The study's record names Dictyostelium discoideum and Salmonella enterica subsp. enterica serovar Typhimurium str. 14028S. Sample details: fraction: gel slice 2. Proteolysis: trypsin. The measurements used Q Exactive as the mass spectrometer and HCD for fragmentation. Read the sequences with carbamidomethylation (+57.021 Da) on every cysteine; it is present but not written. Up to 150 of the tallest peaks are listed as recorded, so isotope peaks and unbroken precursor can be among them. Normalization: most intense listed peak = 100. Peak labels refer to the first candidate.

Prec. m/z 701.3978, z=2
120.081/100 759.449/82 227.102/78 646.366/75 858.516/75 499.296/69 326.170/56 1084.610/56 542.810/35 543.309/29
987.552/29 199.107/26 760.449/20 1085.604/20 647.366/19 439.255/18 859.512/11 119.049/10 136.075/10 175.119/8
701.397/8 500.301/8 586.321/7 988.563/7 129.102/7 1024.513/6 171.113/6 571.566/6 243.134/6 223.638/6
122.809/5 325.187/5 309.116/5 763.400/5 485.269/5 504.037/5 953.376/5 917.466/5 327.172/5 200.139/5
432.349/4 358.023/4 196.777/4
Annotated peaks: 120.081 is imm. F, 759.449 is y7, 227.102 is PE internal, 646.366 is y6, 858.516 is y8, 499.296 is y5, 326.170 is PEV internal, 1084.610 is y10, 542.810 is y10++, 543.309 is y10++ isotope, 987.552 is y9, 199.107 is PE-CO internal, 760.449 is y7 isotope, 1085.604 is y10 isotope, 647.366 is y6 isotope, 439.255 is PEVI internal, 859.512 is y8 isotope, 175.119 is y1, 701.397 is prec++, 500.301 is y5 isotope, 586.321 is PEVIF internal, 988.563 is y9 isotope, 171.113 is b2, 325.187 is PGAV internal, 327.172 is PEV internal isotope
Suggested sequence: LGFPEVIFPGAVR
Est. probability: 99%
Elemental formula: C68H104N16O16; Calculated monoisotopic mass: 1400.7816 Da; Share of listed intensity explained: 89%; Bond coverage: 8 of 12; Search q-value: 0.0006; From protein: SH3 domain-containing protein (docD, Q54PB7); Species: Dictyostelium discoideum; Order not fixed by the main ion series: L1-G2, P9-V12